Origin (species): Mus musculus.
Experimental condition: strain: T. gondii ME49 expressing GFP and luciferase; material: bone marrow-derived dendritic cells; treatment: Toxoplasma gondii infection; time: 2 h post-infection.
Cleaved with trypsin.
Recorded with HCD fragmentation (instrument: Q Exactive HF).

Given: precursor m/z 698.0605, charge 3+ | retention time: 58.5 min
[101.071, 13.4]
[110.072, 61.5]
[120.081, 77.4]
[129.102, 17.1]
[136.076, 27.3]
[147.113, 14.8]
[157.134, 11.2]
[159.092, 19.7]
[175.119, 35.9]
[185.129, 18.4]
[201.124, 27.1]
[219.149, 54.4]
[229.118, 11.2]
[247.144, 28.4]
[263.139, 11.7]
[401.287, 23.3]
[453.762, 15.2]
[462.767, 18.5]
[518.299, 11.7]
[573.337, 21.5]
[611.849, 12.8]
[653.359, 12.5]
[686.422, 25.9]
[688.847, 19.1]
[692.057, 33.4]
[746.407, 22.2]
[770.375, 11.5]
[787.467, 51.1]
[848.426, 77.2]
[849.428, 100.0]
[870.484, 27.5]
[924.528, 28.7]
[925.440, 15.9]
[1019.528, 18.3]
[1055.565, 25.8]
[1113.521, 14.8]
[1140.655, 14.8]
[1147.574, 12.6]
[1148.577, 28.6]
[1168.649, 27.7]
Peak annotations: y1 +R = 175.12 | y3 +LL = 401.29 | y5 +GD = 573.34 | y6 +L = 686.42 | y7 +T = 787.47 | y8 +H = 924.53 | y8(2+) = 462.77 | y11(2+) +GQL = 611.85 | b8 = 870.48 | b10 +GQ = 1055.57 | b11 +L = 1168.65 | b12(2+) +H = 653.36 | y8-18(2+) = 453.76 | a11 = 1140.66 | parent-18(3+) = 692.06 | DL-28 internal = 201.12 | DL internal = 229.12 | Imm-Q = 101.07 | Imm-H = 110.07 | Imm-F = 120.08
Best hit: LFRPVAADGQLHTLGDLLR
Confidence: 0.90
Modified residues: none; Formula: C94H154N28O26; Precursor error: +0.4 ppm; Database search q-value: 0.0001; From protein: Autophagy protein 5 (Atg5, Q99J83); Species: Mus musculus; Neutral mass: 2091.160 Da; Stretches of unproven order: L1-D8, G9-Q10, G15-D16